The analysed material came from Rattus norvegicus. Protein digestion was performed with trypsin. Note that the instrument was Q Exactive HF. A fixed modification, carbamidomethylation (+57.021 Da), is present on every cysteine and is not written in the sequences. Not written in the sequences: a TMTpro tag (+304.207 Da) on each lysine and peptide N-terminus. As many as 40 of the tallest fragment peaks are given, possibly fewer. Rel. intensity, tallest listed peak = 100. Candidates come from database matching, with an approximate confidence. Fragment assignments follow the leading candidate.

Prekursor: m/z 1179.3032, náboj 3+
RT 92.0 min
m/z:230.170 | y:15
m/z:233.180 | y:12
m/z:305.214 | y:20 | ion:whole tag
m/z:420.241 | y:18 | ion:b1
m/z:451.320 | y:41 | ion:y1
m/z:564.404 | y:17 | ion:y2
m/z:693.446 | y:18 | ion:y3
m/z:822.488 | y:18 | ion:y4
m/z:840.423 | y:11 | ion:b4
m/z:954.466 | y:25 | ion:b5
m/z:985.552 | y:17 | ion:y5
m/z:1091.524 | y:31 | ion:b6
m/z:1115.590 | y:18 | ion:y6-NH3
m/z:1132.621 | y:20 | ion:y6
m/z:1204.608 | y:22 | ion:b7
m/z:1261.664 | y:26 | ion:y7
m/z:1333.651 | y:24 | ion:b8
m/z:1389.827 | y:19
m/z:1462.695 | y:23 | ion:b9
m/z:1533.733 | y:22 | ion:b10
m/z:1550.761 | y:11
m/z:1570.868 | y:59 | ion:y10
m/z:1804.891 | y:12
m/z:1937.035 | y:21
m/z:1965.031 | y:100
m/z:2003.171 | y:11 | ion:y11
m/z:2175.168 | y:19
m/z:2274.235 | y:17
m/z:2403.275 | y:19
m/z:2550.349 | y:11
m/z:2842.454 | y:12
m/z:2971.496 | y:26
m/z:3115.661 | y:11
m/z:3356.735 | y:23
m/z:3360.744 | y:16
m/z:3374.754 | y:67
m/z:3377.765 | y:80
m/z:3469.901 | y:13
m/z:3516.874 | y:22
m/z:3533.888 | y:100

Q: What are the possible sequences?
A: DFCLNHLEEAKPLVEFYEEIK
Est. probability: 99%

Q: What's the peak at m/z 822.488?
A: You are looking at y4 at m/z 822.488, which corresponds to the last 4 residues (EEIK), charge 1+.